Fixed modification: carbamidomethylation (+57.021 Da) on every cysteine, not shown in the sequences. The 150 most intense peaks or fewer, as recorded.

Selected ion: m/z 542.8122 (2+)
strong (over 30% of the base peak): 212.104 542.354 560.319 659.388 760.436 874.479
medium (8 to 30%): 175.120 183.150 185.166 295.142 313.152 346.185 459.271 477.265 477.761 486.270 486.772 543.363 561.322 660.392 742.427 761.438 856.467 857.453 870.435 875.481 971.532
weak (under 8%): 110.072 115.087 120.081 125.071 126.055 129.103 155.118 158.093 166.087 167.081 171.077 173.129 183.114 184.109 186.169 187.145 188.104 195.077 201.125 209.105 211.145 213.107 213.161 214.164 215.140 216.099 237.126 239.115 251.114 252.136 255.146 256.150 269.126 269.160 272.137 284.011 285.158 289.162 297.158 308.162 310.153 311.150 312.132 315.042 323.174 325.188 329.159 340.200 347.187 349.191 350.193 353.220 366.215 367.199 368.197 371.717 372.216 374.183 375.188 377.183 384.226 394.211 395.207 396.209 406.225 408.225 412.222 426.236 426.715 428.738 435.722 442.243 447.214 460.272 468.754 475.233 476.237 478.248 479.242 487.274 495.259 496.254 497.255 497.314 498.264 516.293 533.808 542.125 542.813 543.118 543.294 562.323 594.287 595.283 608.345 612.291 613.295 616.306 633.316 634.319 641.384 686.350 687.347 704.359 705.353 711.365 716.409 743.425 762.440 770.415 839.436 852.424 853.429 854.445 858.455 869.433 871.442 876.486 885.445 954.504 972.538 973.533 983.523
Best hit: IPNTVTLGNR (firm)
Formula: C46H81N15O15 | Precursor mass error: +5.7 ppm | Share of listed intensity explained: 66% | Bonds covered: 9 of 9 | From protein: Amine oxidase [copper-containing] 2 (AOC2, O75106) | Protein positions: 687-696 | Observed mass: 1083.610 Da | Residues whose order the peaks leave open: none
Marked peaks: y1-NH3 158.093, TV-CO internal 173.129, y1 175.120, TV-H2O internal 183.114, a2 183.150, PN-CO internal 184.109, TL-CO internal 187.145, NT-CO internal 188.104, TV internal 201.125, b2 211.145, PN internal 212.104, PN internal 13C 213.107, TL internal 215.140, NT internal 216.099, y2-NH3 272.137, LGN internal 285.158, y2 289.162, PNT-H2O internal 295.142, b3-NH3 308.162, PNT internal 313.152, b3 325.188, y3-NH3 329.159, y3 346.185, y3 13C 347.187, y7-H2O(2+) 371.717, y7-H2O(2+) 13C 372.216, b4-H2O 408.225, PNTV internal 412.222, b4 426.236, y8-H2O(2+) 428.738, y4-NH3 442.243, y4 459.271, y4 13C 460.272, y9-H2O(2+) 477.265, y9(2+) 486.270, y9(2+) 13C 486.772, y9(2+) 13C2 487.274, parent-H2O(2+) 533.808, parent(2+) 542.813, y5 560.319, y5 13C 561.322, y5 13C2 562.323, b6-H2O 608.345, y6 659.388, y6 13C 660.392, y7-H2O 742.427, y7-H2O 13C 743.425, y7 760.436, y7 13C 761.438, y7 13C2 762.440, y8-H2O 856.467, y8-NH3 857.453, y8-NH3 13C 858.455, y8 874.479, y8 13C 875.481, y8 13C2 876.486, y9-NH3 954.504, y9 971.532, y9 13C 972.538, y9 13C2 973.533
Further peaks fit a co-eluting peptide: VLGTVHTHAF (2+), giving y1 166.087, b2 213.161, y2 237.126, y3 374.183, y4 475.233, y5 612.291, y6 711.365, y8 869.433

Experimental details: The sample material stems from Homo sapiens. Precursor fragmentation: HCD.